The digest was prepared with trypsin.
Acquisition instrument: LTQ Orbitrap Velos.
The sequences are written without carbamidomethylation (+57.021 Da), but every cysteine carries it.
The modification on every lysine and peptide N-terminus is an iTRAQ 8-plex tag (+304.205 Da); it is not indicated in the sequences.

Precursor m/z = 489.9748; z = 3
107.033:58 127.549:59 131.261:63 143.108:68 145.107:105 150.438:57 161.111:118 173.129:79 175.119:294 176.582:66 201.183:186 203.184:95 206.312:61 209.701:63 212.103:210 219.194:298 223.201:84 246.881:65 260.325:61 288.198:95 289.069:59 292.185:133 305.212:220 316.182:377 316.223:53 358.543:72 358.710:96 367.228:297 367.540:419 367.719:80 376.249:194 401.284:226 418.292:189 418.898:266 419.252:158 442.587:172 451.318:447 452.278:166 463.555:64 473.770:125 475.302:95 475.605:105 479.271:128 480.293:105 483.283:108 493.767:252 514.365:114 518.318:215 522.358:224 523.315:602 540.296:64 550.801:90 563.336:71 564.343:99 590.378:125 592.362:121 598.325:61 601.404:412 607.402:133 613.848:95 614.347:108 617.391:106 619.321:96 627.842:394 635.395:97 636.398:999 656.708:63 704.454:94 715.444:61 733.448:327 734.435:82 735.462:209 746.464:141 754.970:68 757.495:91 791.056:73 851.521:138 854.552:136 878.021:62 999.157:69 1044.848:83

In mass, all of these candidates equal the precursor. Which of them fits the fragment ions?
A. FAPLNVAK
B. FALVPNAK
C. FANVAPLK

B

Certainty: 0.98
Fragment matches: y1 +K at 451.318; y2 +A at 522.358; y4 +PN at 733.448; y4++ at 367.228; b1 +F at 452.278; b2 +A at 523.315; b3 +L at 636.398; b4 +V at 735.462; y4-NH3++ at 358.710; cleaved tag at 305.212